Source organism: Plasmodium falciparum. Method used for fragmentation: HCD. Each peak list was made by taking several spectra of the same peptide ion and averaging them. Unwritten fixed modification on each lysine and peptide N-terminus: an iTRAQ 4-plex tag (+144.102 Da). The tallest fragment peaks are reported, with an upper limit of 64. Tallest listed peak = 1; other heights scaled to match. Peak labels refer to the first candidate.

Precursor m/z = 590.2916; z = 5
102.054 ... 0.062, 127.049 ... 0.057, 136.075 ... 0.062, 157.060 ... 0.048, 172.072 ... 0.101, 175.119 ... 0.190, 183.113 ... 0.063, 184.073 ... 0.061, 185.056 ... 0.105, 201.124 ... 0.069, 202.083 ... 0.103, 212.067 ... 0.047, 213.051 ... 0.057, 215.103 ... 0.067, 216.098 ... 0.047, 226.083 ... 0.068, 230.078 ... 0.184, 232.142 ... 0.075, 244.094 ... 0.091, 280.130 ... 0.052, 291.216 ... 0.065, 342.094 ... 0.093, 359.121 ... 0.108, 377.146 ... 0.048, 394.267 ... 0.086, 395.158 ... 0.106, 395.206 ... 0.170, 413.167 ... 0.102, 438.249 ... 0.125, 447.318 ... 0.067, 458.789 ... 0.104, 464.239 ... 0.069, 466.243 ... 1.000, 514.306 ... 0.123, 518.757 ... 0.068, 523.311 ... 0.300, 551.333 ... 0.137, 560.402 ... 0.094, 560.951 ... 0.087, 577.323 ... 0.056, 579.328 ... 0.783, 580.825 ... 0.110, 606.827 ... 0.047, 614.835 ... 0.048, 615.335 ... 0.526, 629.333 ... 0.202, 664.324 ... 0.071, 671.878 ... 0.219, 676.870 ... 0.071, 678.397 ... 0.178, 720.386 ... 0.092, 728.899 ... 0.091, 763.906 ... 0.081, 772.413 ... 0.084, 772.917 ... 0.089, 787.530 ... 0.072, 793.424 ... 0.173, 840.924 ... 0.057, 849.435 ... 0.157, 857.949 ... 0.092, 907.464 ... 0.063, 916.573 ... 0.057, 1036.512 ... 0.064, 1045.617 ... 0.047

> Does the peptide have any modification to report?
Yes, modified as follows: phosphorylation on S15.

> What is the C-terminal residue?
Arginine [R].

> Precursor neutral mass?
Computed: 2946.422 Da. Method: (m/z − 1.00728) × 5.

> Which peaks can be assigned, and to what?
y1 +R at 175.12; y2 +K at 447.32; y3 +I at 560.40; y5 +NI at 787.53; y5^2+ at 394.27; y6 +E at 916.57; y6^2+ at 458.79; y7 +E at 1045.62; y7^2+ at 523.31; y8^2+ +D at 580.83; y9^2+ +S[+79.9663] at 664.32; b1 +S at 232.14; b2 +Y at 395.21; b3 +A at 466.24; b4 +L at 579.33; b5 +V at 678.40; b6 +D at 793.42; b7 +N at 907.46; b8 +E at 1036.51; y7-H2O^2+ at 514.31; y9-H3PO4^2+ at 615.34; y10-H3PO4^2+ at 671.88; y11-H3PO4^2+ at 728.90; y12-H3PO4^2+ at 772.41; y14-H3PO4^2+ at 857.95; a3 at 438.25; a4 at 551.33; internal GN at 172.07; internal NS-H2O at 184.07; internal NS at 202.08; internal VD at 215.10; internal NE-CO at 216.10; internal NE-H2O at 226.08; internal DN at 230.08; internal NE at 244.09; internal DNE at 359.12; Imm-E at 102.05; Imm-Y at 136.08; y12-H3PO4^2+ isotope at 772.92

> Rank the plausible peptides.
#1 SYALVDNEVGNSNIS[+79.9663]DEENIIKR - 0.99

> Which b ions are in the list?
b1, b2, b3, b4, b5, b6, b7 and b8.